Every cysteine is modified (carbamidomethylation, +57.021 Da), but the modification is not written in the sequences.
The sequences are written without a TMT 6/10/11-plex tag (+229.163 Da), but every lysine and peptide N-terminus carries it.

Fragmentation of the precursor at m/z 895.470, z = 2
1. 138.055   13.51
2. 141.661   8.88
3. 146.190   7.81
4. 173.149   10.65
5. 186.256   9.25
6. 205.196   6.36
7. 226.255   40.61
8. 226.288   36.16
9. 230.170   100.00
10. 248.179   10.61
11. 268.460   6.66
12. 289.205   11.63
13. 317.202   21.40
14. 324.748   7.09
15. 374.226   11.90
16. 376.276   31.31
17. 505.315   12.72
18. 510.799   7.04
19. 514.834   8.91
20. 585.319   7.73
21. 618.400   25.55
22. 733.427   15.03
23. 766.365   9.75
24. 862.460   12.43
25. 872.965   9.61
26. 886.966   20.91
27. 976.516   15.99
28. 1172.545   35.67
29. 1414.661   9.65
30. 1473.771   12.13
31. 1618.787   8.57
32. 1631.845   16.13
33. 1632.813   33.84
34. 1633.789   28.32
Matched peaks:
376.276: y1
505.315: y2
618.400: y3
733.427: y4
862.460: y5
976.516: y6
317.202: b1
374.226: b2
585.319: b4
1172.545: b9
1414.661: b11
289.205: a1
886.966: parent-NH3²⁺
230.170: tag ion
Best candidate: SGPNTQNEDIEK (0.99)
Mods: only the fixed ones; Calculated monoisotopic mass: 1788.9260 Da; Share of listed intensity explained: 53%; Source protein: Ribosome biogenesis protein BMS1 homolog (BMS1, Q14692); Residues: 796-807; Measured neutral mass: 1788.925 Da

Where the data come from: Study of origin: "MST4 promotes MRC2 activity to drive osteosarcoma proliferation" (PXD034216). The biological source of the sample is Homo sapiens. Cell pellets lysed in SDT buffer, FASP trypsin digestion, TMT 6-plex labelling, high-pH reverse-phase fractionation, nanoLC C18 separation, Orbitrap data-dependent top10 HCD acquisition in positive mode. Digestion of the proteins employed trypsin. Fragmentation was carried out by HCD, with Orbitrap Fusion as the instrument.